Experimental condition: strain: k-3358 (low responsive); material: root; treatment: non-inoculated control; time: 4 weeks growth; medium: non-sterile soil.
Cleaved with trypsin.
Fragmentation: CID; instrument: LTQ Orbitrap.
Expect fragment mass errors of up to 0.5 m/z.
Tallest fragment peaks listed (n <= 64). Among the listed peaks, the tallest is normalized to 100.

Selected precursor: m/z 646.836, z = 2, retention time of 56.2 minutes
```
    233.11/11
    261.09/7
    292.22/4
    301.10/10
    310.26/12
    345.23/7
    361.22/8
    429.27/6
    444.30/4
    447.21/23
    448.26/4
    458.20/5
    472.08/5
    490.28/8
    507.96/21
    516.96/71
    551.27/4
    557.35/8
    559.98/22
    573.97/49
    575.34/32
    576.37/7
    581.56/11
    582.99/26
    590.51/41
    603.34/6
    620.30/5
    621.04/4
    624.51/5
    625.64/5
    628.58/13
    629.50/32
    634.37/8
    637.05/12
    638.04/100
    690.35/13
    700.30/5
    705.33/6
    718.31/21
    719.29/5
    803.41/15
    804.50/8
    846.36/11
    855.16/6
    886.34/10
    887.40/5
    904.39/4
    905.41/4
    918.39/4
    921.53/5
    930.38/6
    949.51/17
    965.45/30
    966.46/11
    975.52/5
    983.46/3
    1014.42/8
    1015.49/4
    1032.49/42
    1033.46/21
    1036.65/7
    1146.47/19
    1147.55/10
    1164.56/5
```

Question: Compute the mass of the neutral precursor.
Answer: The expression (m/z − 1.00728) × 2 evaluates to 1291.657 Da.

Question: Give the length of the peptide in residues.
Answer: The peptide is 11 residues long.

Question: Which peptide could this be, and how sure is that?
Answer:
1. LFGGDIDKHYK: firm, 99%

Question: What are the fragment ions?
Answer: {"y2 +YK": 310.26, "y3 +H": 447.21, "y4 +K": 575.34, "y5 +D": 690.35, "y6 +I": 803.41, "y7 +D": 918.39, "y8 +G": 975.52, "y9 +G": 1032.49, "y9(2+)": 516.96, "y10(2+) +F": 590.51, "b2 +LF": 261.09, "b5 +GGD": 490.28, "b6 +I": 603.34, "b7 +D": 718.31, "b8 +K": 846.36, "b9 +H": 983.46, "b10 +Y": 1146.47, "b10(2+)": 573.97, "y2-H2O": 292.22, "y3-H2O": 429.27, "y4-H2O": 557.35, "y9-H2O": 1014.42, "y9-H2O(2+)": 507.96, "b3-NH3": 301.10, "b7-H2O": 700.30, "b9-H2O": 965.45, "a2": 233.11, "prec-H2O(2+)": 638.04, "y3+i": 448.26, "y4+i": 576.37, "b7+i": 719.29, "y6+i": 804.50, "y9+i": 1033.46, "b10+i": 1147.55}

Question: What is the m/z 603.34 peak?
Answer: That's b6 at m/z 603.34, in other words the first 6 residues (LFGGDI), charge 1+.